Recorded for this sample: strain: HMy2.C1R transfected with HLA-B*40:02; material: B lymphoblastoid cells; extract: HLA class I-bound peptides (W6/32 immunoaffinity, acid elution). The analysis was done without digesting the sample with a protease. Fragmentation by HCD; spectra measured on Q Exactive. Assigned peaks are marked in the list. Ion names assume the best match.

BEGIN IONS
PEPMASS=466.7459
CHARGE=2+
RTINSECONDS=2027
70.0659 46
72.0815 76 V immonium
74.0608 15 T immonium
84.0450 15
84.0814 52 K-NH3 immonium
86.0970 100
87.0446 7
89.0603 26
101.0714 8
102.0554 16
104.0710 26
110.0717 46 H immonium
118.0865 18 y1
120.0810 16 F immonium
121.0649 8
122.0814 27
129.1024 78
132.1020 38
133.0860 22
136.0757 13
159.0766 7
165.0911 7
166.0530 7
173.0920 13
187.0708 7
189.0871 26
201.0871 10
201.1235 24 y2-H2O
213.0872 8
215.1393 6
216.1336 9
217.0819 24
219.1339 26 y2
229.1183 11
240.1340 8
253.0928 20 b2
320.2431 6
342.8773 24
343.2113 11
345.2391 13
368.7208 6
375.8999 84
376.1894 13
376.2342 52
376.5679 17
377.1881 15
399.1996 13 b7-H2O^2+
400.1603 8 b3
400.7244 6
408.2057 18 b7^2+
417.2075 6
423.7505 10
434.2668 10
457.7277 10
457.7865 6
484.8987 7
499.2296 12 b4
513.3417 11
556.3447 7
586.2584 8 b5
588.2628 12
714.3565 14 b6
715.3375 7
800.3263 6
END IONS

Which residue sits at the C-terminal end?
Valine (V)

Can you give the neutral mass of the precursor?
931.477 Da, found by subtracting 1.00728 from the m/z and multiplying the difference by 2.

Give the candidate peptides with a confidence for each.
1. HDFVSKTV	near certain

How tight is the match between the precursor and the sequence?
The m/z calculates to 466.7454, so the error is +1.0 ppm.

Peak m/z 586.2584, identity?
The peak at m/z 586.2584 is b5: the first 5 residues (HDFVS), charge 1+.

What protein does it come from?
Rac GTPase-activating protein 1 (RACGAP1, Q9H0H5), residues 287 to 294.

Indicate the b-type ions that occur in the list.
b2, b3, b4, b5, b6 and b7.